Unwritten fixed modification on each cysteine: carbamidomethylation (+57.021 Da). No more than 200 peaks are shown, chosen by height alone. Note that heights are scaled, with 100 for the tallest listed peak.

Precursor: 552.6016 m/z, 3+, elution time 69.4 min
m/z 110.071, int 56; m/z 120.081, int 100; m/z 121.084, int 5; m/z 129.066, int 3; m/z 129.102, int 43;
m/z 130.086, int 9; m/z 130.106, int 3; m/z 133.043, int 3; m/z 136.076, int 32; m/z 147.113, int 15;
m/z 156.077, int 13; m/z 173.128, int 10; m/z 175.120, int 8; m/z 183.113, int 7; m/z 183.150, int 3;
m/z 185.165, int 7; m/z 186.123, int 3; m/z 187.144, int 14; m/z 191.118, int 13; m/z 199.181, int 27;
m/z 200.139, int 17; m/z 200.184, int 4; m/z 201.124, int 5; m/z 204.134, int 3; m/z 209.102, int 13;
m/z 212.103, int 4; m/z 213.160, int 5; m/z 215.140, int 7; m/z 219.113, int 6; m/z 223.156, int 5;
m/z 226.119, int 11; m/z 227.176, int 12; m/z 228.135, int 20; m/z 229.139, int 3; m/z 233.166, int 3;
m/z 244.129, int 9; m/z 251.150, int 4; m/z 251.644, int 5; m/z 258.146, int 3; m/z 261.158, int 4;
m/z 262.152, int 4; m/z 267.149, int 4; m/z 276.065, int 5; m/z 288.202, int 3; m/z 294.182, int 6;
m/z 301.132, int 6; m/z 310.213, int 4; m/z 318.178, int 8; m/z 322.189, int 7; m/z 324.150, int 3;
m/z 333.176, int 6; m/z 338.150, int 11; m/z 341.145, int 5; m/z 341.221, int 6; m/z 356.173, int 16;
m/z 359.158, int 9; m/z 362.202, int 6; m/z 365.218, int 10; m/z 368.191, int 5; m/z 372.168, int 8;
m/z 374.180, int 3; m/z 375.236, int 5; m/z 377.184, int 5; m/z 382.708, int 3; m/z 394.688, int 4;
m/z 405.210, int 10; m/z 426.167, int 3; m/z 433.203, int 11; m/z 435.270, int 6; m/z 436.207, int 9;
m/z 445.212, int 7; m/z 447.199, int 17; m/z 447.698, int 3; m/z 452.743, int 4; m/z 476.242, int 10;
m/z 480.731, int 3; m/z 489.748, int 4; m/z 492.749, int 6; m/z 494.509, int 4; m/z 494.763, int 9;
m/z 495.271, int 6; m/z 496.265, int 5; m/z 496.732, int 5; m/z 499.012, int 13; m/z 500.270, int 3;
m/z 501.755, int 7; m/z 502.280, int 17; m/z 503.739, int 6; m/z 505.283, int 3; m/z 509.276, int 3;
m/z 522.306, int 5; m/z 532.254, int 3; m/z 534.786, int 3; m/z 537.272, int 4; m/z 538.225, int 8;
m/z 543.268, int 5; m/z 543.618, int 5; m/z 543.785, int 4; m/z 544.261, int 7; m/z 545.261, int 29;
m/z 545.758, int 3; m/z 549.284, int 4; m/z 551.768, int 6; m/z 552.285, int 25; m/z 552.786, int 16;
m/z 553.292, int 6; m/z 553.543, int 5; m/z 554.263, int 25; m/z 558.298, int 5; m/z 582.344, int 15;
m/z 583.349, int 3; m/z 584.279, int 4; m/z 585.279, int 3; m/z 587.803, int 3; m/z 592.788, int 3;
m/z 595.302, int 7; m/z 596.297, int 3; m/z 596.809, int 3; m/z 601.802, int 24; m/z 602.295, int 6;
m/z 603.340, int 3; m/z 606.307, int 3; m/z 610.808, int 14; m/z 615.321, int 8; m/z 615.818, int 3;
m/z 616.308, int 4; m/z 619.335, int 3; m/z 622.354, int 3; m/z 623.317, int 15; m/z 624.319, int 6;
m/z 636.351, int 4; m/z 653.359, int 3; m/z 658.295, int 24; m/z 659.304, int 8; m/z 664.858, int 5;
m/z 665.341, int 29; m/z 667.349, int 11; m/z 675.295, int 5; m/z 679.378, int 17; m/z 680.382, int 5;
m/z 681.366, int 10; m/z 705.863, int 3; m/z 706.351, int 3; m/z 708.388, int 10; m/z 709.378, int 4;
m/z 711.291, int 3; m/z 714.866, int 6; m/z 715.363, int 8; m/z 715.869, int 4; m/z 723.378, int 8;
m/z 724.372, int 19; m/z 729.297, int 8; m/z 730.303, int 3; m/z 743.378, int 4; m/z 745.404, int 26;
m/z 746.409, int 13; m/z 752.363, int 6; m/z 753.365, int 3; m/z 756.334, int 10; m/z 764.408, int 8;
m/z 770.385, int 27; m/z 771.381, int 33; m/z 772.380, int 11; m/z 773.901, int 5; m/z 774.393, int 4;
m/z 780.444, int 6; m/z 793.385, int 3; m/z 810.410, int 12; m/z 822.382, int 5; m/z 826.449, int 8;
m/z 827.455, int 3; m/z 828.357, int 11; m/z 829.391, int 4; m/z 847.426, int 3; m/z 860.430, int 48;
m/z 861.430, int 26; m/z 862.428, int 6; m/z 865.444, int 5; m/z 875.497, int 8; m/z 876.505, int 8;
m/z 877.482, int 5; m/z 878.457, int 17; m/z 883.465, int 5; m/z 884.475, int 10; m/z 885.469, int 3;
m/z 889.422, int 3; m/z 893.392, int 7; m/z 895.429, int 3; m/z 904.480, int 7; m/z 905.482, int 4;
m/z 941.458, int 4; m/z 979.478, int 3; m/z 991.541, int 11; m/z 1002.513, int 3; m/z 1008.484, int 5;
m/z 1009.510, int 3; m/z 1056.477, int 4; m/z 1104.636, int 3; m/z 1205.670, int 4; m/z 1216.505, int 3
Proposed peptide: GAVLVCDMSSNFLSR
Est. probability: 80%
Lower-ranked matches: -
Matched peaks: 120.081: immonium F | 658.295: y11++ | 228.135: b3 | 200.139: a3 | 810.410: y7 | 175.120: y1 | 723.378: y6 | 341.221: b4 | 522.306: y4 | 375.236: y3 | 121.084: immonium F iso1 | 262.152: y2 | 1056.477: y9 | 941.458: y8 | 636.351: y5 | 1216.505: y10 | 505.283: y4-NH3 | 706.351: y6-NH3 | 793.385: y7-NH3 | 129.066: b2 | 133.043: immonium C(cam) | 229.139: b3 iso1

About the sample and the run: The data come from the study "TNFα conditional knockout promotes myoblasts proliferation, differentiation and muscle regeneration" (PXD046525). Source species: Mus musculus. Recorded for this sample: material: primary myoblasts; genotype: floxed control (Tnf flox); time: 2 days differentiation; extract: cytoplasmic protein fraction. Cleaved with trypsin. The fragmentation method was HCD, and the measurements were made on Orbitrap Exploris 480.